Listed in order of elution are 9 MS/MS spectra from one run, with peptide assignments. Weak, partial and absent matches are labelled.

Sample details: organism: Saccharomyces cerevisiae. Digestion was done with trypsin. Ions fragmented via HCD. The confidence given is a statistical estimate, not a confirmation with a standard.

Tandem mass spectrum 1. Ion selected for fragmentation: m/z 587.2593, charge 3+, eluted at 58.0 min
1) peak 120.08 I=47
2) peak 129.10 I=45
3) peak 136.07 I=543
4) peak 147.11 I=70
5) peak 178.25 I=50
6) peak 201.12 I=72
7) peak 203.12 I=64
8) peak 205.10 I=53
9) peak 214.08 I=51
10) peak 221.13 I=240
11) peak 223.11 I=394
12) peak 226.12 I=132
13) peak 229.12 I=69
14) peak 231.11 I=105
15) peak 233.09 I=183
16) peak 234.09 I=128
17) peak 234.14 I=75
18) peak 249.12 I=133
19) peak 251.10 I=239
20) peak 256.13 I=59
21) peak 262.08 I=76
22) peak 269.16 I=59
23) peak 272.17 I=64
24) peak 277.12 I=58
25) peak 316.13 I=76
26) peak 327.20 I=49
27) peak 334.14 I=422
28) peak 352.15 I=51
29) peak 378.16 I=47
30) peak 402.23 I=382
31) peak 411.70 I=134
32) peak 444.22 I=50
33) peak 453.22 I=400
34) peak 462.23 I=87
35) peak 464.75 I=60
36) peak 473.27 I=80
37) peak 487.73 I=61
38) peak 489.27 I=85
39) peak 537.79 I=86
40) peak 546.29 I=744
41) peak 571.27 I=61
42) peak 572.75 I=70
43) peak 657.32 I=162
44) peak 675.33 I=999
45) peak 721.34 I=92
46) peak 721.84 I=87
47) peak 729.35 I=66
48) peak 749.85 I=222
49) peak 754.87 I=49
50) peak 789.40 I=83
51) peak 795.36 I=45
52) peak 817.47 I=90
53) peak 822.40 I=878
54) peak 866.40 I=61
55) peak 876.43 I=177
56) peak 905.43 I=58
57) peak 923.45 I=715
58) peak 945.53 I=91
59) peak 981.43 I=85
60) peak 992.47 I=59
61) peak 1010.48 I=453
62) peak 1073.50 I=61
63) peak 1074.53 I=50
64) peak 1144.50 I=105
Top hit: SC[+71.0371]GPTVYDASHMGHAR
Estimated confidence: favoured
Peak annotations: {"571.27": "y5+", "795.36": "y7+", "866.40": "y8+", "981.43": "y9+", "1144.50": "y10+", "572.75": "y10++", "721.34": "y13++", "749.85": "y14++", "262.08": "b2+", "234.09": "a2+", "136.07": "imm Y"}

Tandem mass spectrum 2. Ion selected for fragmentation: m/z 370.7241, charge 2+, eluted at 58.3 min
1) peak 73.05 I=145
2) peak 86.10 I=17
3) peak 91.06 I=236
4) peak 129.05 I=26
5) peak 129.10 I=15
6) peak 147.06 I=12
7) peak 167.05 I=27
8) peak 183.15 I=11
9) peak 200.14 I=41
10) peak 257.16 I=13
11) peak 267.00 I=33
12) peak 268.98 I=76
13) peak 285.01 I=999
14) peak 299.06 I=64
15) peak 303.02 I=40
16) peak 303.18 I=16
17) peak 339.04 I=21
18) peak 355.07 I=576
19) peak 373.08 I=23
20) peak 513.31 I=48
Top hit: NIPIAGR
Estimated confidence: outside chance
Peak annotations: {"303.18": "y3+", "513.31": "y5+", "257.16": "y5++", "200.14": "a2+", "86.10": "imm L/I"}

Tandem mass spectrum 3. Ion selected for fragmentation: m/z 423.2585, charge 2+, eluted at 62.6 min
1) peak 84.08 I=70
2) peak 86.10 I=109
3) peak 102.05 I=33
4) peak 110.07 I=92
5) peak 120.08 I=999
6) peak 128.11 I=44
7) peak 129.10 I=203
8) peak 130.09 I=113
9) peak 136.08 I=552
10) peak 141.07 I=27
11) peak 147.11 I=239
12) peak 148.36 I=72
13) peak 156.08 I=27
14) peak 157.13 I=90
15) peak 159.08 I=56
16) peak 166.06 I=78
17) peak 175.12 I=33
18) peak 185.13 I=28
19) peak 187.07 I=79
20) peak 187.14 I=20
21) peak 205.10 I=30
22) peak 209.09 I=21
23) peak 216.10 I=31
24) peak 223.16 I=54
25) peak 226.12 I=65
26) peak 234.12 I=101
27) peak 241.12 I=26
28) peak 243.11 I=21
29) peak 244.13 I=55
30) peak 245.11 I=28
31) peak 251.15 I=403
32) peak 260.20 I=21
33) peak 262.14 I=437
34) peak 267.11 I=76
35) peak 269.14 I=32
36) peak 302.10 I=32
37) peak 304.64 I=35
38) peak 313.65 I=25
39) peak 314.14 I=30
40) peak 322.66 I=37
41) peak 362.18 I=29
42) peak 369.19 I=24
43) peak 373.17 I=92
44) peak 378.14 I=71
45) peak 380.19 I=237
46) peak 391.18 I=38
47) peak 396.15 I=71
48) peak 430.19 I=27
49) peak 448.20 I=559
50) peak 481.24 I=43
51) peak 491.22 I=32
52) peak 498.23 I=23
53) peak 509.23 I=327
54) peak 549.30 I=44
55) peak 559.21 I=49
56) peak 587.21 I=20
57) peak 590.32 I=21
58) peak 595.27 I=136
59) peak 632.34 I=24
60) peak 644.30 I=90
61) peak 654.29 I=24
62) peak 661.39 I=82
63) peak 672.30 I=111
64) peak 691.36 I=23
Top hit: no confident match

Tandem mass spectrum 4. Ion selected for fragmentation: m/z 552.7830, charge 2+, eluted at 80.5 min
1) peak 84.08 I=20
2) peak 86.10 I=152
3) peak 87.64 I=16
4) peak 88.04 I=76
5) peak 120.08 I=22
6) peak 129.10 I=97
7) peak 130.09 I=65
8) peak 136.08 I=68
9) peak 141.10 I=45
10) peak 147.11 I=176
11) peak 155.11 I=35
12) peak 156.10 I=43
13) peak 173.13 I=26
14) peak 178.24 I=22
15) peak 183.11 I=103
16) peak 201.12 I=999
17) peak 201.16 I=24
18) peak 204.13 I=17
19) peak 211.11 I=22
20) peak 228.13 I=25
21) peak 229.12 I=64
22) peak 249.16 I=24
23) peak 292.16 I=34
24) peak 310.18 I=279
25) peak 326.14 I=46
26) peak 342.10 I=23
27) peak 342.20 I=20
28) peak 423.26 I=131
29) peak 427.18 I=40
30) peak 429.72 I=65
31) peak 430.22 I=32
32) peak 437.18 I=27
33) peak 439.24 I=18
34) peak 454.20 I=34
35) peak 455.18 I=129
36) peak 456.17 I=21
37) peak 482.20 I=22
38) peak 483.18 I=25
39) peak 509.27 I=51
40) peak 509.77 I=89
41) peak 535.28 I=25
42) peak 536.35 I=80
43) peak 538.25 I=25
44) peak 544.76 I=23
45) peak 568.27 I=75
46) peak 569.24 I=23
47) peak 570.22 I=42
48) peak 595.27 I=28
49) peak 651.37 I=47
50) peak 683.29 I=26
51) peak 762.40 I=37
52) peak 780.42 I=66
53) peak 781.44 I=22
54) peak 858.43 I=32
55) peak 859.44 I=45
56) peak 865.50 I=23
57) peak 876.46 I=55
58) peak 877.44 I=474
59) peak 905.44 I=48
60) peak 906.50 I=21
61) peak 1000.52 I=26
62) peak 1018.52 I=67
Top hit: DINE(-18.01)DILYK
Estimated confidence: favoured
Other possibilities: D(-18.01)INEDILYK, outside chance
The peaks do not settle the modification site.
Peak annotations, assuming the first: {"147.11": "y1+", "310.18": "y2+", "423.26": "y3+", "536.35": "y4+", "651.37": "y5+", "762.40": "y6+", "876.46": "y7+", "229.12": "b2+", "454.20": "b4+", "129.10": "y1-H2O+", "130.09": "y1-NH3+", "858.43": "y7-H2O+", "429.72": "y7-H2O++", "430.22": "y7-NH3++", "211.11": "b2-H2O+", "326.14": "b3-NH3+", "88.04": "a1+", "201.12": "a2+", "228.13": "internal IN", "84.08": "imm K-NH3", "86.10": "imm L/I", "136.08": "imm Y"}

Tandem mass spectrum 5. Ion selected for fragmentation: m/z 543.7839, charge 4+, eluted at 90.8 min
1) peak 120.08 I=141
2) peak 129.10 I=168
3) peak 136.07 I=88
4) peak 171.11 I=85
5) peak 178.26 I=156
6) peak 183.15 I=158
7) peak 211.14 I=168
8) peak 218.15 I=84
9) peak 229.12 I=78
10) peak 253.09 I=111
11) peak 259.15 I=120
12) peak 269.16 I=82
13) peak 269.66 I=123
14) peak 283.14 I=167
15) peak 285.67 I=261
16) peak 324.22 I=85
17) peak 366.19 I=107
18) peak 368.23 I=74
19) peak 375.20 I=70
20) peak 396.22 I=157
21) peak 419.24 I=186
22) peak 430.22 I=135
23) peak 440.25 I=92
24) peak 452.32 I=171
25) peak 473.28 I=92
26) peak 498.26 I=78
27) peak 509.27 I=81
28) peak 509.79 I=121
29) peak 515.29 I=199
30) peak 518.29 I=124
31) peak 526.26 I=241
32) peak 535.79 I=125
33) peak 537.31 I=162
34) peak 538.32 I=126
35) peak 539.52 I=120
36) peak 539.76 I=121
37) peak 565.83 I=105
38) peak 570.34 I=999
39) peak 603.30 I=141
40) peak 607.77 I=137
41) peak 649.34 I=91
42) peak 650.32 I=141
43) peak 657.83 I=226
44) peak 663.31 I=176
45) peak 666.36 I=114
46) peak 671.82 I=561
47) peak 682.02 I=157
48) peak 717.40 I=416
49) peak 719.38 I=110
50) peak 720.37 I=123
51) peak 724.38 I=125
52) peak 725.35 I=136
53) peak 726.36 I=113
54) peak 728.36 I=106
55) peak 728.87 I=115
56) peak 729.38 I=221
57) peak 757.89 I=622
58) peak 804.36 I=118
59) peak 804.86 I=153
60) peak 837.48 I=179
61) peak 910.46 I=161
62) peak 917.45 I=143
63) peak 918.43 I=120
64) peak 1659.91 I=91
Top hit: KPILISAAEEDHIFPANLR, carrying a calcium ion in place of two protons (+37.947 Da) at an undetermined site
Estimated confidence: probable
Peak annotations: {"473.28": "y4+", "570.34": "y5+", "285.67": "y5++", "717.40": "y6+", "804.36": "y14++", "452.32": "b4+", "671.82": "b12++", "728.36": "b13++", "218.15": "b4-NH3++", "663.31": "b12-NH3++", "539.52": "precursor-NH3++++", "283.14": "internal PAN", "396.22": "internal PANL", "120.08": "imm F", "804.86": "y14++ M+1"}

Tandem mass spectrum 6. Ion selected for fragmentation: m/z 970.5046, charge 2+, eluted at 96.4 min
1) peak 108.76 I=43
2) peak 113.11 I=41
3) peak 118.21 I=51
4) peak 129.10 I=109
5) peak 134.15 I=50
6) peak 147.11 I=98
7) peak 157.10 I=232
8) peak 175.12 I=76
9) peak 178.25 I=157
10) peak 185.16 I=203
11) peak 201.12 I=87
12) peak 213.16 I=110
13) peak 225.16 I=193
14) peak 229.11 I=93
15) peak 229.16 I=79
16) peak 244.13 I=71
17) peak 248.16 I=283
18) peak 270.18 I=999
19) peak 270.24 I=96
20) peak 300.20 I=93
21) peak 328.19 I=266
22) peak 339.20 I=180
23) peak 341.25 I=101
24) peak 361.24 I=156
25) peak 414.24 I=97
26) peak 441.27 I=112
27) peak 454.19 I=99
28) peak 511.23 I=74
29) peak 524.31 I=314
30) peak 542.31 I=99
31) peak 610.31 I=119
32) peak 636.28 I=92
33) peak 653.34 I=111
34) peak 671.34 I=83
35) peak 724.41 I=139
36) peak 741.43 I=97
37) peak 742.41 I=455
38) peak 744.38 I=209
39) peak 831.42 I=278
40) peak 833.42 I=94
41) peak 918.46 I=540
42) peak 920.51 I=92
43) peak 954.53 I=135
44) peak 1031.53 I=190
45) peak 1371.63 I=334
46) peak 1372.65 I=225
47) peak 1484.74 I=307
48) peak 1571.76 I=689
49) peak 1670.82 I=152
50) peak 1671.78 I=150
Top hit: GVLVSLN(-17.03)DQISSGYYITK
Estimated confidence: uncertain
Other possibilities: GVLVSLNDQ(-17.03)ISSGYYITK, outside chance
The peaks do not settle the modification site.
Peak annotations, assuming the first: {"147.11": "y1+", "248.16": "y2+", "361.24": "y3+", "524.31": "y4+", "744.38": "y6+", "831.42": "y7+", "918.46": "y8+", "1031.53": "y9+", "1371.63": "y12+", "1484.74": "y13+", "1571.76": "y14+", "1670.82": "y15+", "157.10": "b2+", "270.18": "b3+", "129.10": "a2+", "185.16": "internal VL-CO", "201.12": "internal SL", "213.16": "internal VL", "454.19": "internal LN(-17.03)DQ"}

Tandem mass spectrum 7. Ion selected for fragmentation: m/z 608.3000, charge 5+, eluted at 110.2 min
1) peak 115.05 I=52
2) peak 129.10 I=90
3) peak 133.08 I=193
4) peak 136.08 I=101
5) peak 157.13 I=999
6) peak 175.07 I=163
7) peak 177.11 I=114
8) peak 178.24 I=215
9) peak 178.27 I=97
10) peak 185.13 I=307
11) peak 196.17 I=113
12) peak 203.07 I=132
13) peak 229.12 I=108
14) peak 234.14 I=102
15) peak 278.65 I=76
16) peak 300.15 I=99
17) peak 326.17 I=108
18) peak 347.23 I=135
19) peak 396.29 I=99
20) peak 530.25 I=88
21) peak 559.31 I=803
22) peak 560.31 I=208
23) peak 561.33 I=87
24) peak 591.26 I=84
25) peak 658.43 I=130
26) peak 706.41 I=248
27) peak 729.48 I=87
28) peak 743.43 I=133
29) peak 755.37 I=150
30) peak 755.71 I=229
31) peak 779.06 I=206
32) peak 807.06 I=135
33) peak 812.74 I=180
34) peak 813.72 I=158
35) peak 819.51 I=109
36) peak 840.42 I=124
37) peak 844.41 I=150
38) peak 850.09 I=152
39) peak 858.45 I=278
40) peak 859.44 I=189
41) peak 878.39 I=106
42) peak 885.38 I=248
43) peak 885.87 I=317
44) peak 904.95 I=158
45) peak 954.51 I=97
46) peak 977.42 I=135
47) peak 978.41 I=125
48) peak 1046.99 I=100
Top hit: AIDSSQTAGYHVDLTIQDLLDAIPDISK with a calcium ion in place of two protons (+37.947 Da) (unlocalised)
Estimated confidence: uncertain
Peak annotations: {"234.14": "y2+", "347.23": "y3+", "559.31": "y5+", "743.43": "y7+", "858.45": "y8+", "755.37": "y20+++", "779.06": "y21+++", "812.74": "y22+++", "185.13": "b2+", "300.15": "b3+", "977.42": "b18++", "129.10": "y1-H2O+", "954.51": "y9-NH3+", "157.13": "a2+", "175.07": "internal SS", "203.07": "internal DS", "229.12": "internal ID", "326.17": "internal IPD", "136.08": "imm Y", "755.71": "y20+++ M+1"}

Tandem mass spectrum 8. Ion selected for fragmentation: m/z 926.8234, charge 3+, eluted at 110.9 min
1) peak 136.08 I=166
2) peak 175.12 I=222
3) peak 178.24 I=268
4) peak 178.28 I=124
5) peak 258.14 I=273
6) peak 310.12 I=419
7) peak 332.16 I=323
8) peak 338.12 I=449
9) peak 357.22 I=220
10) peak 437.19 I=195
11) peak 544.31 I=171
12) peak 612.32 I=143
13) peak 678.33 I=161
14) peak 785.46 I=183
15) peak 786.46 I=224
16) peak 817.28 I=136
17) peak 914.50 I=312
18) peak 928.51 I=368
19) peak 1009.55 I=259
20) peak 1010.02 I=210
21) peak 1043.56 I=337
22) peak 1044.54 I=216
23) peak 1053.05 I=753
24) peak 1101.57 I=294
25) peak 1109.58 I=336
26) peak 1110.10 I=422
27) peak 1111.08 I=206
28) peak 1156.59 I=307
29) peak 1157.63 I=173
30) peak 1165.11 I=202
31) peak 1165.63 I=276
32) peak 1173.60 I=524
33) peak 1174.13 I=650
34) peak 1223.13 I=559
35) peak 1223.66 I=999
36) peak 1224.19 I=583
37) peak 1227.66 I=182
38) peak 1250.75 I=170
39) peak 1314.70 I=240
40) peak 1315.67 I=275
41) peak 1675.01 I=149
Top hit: YC[+71.0371]VQLSQIQSQISALEEQLQQIR picked at isotope +2
Estimated confidence: probable
Peak annotations: {"175.12": "y1+", "785.46": "y6+", "914.50": "y7+", "1043.56": "y8+", "1227.66": "y10+", "1314.70": "y11+", "338.12": "b2+", "437.19": "b3+", "678.33": "b5+", "310.12": "a2+", "136.08": "imm Y", "786.46": "y6+ M+1"}

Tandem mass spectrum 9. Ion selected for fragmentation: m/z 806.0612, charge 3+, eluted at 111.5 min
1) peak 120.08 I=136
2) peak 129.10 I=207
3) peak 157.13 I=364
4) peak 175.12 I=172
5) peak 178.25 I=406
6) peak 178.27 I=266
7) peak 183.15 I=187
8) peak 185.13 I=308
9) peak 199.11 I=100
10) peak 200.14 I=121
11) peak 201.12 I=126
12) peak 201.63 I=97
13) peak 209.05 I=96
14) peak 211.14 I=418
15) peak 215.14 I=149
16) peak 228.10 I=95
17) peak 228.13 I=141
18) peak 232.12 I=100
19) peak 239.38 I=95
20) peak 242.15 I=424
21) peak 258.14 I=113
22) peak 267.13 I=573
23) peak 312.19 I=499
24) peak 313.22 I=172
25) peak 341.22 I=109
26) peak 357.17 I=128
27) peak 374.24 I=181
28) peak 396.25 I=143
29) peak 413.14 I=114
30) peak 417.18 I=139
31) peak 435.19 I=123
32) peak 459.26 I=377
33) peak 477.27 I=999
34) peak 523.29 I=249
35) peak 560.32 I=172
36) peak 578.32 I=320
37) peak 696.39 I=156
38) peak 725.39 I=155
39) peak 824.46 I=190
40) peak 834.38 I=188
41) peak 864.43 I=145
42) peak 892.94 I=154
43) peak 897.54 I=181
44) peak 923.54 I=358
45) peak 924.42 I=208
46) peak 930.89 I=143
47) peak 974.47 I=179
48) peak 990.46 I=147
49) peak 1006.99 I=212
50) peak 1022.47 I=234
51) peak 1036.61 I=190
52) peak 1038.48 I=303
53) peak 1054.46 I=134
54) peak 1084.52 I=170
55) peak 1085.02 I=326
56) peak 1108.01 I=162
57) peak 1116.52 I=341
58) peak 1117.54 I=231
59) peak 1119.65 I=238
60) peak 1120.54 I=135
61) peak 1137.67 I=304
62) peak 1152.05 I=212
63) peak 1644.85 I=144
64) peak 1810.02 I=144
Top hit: LAGVEVSELIQM(+15.99)DLDLFDVQK with a potassium ion in place of a proton (+37.956 Da); the site is not settled
Estimated confidence: uncertain
Peak annotations: {"374.24": "y3+", "864.43": "y7+", "924.42": "y15++", "1038.48": "y17++", "1116.52": "y19++", "1152.05": "y20++", "185.13": "b2+", "242.15": "b3+", "341.22": "b4+", "129.10": "y1-H2O+", "258.14": "y2-NH3+", "1084.52": "y19-CH4SO++", "1108.01": "y19-NH3++", "157.13": "a2+", "313.22": "a4+", "228.13": "internal AGV", "357.17": "internal AGVE", "120.08": "imm F", "1085.02": "y19-CH4SO++ M+1"}